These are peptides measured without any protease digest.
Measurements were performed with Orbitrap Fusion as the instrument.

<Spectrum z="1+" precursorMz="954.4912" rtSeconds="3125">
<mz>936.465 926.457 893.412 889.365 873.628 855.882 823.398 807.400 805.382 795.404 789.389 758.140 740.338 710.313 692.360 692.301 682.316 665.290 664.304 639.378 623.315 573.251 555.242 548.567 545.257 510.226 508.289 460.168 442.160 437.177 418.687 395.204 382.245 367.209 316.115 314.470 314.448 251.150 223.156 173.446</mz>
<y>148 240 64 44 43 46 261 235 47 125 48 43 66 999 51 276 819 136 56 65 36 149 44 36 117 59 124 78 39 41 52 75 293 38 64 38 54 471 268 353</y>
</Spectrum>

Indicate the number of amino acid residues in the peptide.
It has 9 residues.

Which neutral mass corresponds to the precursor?
From (m/z − 1.00728) × 1 we get 953.484 Da.

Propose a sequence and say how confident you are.
AEDSGLHII
Certainty: firm, 99%
Close rivals: -

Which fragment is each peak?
{"316.115": "b3", "382.245": "y3", "395.204": "internal SGLH", "442.160": "b5-18", "460.168": "b5", "545.257": "a6", "555.242": "b6-18", "573.251": "b6", "639.378": "y6", "682.316": "a7", "692.301": "b7-18", "710.313": "b7", "795.404": "a8", "805.382": "b8-18", "823.398": "b8"}

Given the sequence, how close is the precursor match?
Since the calculated m/z is 954.4891, the error works out to +2.2 ppm.